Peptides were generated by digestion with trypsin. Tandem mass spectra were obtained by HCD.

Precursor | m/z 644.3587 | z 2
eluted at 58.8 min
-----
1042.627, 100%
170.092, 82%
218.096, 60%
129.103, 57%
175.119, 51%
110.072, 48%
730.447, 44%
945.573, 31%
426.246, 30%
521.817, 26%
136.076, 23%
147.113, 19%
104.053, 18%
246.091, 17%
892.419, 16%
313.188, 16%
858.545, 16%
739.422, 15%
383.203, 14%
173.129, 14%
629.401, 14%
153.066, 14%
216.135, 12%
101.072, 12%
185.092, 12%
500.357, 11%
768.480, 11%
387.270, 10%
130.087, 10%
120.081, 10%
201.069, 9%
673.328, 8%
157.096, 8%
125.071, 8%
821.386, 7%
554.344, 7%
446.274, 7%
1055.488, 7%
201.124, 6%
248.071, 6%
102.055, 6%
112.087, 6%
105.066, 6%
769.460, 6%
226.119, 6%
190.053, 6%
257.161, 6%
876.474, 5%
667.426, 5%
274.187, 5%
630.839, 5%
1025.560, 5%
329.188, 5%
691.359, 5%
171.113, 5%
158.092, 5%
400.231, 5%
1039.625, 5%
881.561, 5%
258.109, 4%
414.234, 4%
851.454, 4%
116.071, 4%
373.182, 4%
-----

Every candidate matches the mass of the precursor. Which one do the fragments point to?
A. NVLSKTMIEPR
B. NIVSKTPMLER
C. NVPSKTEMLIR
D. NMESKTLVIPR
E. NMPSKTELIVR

Answer: E

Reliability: confident
Peak identities: imm. E at 102.055; imm. M at 104.053; imm. R-NH3 at 112.087; internal PS-CO at 157.096; y1-NH3 at 158.092; y1 at 175.119; internal PS at 185.092; internal SK at 216.135; a2 at 218.096; b2 at 246.091; y2-NH3 at 257.161; y2 at 274.187; internal PSK at 313.188; y3 at 387.270; internal PSKT at 414.234; y4 at 500.357; y9^2+ at 521.817; y5 at 629.401; y6 at 730.447; y7 at 858.545; y8 at 945.573; y9 at 1042.627